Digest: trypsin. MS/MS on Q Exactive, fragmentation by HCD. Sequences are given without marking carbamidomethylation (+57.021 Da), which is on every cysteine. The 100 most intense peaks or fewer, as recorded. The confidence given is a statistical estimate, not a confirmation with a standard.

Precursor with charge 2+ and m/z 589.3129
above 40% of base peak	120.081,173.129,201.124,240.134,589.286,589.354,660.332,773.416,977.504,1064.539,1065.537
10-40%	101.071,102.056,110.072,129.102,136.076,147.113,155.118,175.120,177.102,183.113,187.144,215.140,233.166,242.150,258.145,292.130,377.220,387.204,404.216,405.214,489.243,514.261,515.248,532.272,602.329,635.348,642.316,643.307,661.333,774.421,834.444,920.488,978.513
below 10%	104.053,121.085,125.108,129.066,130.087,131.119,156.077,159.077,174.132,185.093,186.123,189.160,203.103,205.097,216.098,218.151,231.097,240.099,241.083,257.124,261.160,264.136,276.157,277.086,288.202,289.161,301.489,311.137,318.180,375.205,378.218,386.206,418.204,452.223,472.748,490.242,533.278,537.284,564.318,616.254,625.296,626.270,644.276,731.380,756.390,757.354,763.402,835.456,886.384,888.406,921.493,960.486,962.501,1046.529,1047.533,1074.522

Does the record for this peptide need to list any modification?
The answer is no.

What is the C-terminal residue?
Lysine (K)

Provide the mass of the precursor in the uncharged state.
1176.611 Da, which is the difference m/z − 1.00728 multiplied by 2.

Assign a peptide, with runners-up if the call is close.
LSGFLQQQEK
Probability: 99%

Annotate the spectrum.
1064.539 -> y_9 | 977.504 -> y_8 | 773.416 -> y_6 | 120.081 -> imm(F) | 173.129 -> a_2 | 660.332 -> y_5 | 201.124 -> b_2 | 1065.537 -> y_9 isotope | 240.134 -> b_3-18 | 978.513 -> y_8 isotope | 129.102 -> y_1-18 | 292.130 -> int(SGF) | 532.272 -> y_4 | 643.307 -> y_5-17 | 377.220 -> a_4 | 177.102 -> int(GF-28) | 147.113 -> y_1 | 774.421 -> y_6 isotope | 102.056 -> imm(E) | 101.071 -> imm(Q) | 405.214 -> b_4 | 258.145 -> b_3 | 920.488 -> y_7 | 515.248 -> y_4-17 | 661.333 -> y_5 isotope | 514.261 -> y_4-18 | 233.166 -> int(FL-28) | 183.113 -> b_2-18 | 404.216 -> y_3 | 642.316 -> y_5-18 | 242.150 -> int(LQ) | 276.157 -> y_2 | 921.493 -> y_7 isotope | 130.087 -> y_1-17 | 1046.529 -> y_9-18 | 960.486 -> y_8-17 | 257.124 -> int(QQ) | 1047.533 -> y_9-18 isotope | 205.097 -> int(GF) | 386.206 -> y_3-18 | 533.278 -> y_4 isotope | 261.160 -> int(FL) | 318.180 -> int(GFL) | 174.132 -> a_2 isotope | 121.085 -> imm(F) isotope